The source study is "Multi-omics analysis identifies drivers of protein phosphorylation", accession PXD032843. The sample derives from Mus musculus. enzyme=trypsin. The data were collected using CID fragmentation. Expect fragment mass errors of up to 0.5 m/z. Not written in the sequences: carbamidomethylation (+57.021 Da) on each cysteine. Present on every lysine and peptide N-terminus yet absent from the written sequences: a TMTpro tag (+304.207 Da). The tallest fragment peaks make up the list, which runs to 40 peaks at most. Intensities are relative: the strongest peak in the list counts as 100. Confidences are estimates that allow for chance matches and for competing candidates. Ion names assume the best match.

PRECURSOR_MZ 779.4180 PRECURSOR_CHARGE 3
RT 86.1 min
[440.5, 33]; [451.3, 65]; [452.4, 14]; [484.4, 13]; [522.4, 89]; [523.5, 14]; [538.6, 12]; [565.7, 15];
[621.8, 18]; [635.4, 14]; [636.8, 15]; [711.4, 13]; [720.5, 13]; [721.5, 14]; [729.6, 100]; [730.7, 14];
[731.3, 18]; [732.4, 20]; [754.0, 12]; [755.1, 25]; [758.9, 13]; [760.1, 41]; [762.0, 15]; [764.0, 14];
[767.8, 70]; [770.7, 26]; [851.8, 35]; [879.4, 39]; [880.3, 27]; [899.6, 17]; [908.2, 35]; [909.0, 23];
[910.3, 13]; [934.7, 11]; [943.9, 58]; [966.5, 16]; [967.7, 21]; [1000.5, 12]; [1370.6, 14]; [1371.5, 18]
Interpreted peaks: y1 = 451.3, y2 = 522.4, y3 = 635.4, y5 = 879.4, y5++ = 440.5, y6 = 966.5, b6 = 1000.5, b7++ = 565.7, b8++ = 621.8, b9 = 1370.6, b10++ = 729.6, b12++ = 851.8, b13++ = 908.2, b14++ = 943.9, b9-H3PO4++ = 636.8, b10-H2O++ = 720.5, y1 isotope = 452.4, y2 isotope = 523.5, y5 isotope = 880.3
Peptide call: TTS[+79.9663]PTQELQSPFLAK [moderate]; or TT[+79.9663]SPTQELQSPFLAK [very low]; or T[+79.9663]TSPTQELQSPFLAK [very low]; or TTSPT[+79.9663]QELQSPFLAK [very low]
These differ only in where the modification sits.
Source protein: Zinc finger protein 185 (Zfp185, A2BI37)
Position in protein: 197-211
Protein's organism: Mus musculus
Measured neutral mass: 2335.232 Da